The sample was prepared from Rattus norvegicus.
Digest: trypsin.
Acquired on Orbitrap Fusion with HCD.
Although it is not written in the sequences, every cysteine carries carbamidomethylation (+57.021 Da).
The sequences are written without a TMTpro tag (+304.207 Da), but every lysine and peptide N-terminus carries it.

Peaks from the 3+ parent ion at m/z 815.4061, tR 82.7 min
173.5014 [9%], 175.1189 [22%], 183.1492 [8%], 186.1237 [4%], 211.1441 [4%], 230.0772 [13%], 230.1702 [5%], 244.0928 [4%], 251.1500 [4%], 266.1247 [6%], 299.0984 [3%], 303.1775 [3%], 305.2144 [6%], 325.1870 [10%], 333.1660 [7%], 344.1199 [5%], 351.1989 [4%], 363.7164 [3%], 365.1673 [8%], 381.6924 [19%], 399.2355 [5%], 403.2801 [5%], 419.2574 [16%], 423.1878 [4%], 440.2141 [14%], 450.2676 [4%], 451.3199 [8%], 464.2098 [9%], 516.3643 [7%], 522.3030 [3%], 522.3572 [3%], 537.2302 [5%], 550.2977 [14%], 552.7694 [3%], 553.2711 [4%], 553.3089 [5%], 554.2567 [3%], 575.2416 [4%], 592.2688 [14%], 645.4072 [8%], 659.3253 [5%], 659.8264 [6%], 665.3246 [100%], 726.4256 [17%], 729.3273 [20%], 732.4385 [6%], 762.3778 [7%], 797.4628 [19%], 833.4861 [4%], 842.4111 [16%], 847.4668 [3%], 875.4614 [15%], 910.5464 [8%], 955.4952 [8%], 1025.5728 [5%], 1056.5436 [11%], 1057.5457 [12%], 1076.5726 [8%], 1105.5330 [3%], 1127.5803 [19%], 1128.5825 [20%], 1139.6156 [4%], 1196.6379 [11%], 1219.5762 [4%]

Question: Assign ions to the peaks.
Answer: 175.1189 -> y1 +R, 464.2098 -> y4 +SSD, 592.2688 -> y5 +Q, 729.3273 -> y6 +H, 365.1673 -> y6 2+, 842.4111 -> y7 +L, 955.4952 -> y8 +L, 1056.5436 -> y9 +T, 1127.5803 -> y10 +A, 419.2574 -> b1 +N, 550.2977 -> b2 +M, 665.3246 -> b3 +D, 762.3778 -> b4 +P, 875.4614 -> b5 +L, 575.2416 -> y5-NH3, 522.3030 -> a2, 847.4668 -> a5, 183.1492 -> int(PL-CO), 211.1441 -> int(PL), 230.0772 -> int(ND), 251.1500 -> int(LH), 266.1247 -> int(HQ), 325.1870 -> int(PLN), 344.1199 -> int(NDN), 440.2141 -> int(DPLN), 554.2567 -> int(PLNDN), 305.2144 -> intact tag, 1057.5457 -> y9 isotope, 1128.5825 -> y10 isotope

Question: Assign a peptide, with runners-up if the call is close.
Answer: NMDPLNDNVATLLHQSSDR
Confidence: 99%

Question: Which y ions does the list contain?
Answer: y1, y4, y5, y6, y7, y8, y9 and y10.

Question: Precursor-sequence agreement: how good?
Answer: The mass error is -5.0 ppm, as the calculated m/z is 815.4102.

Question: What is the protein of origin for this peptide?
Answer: Myosin-10 (Myh10, Q9JLT0), residues 595 to 613; number of other genes with the same peptide: 1.

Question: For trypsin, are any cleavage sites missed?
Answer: Missed cleavages: none.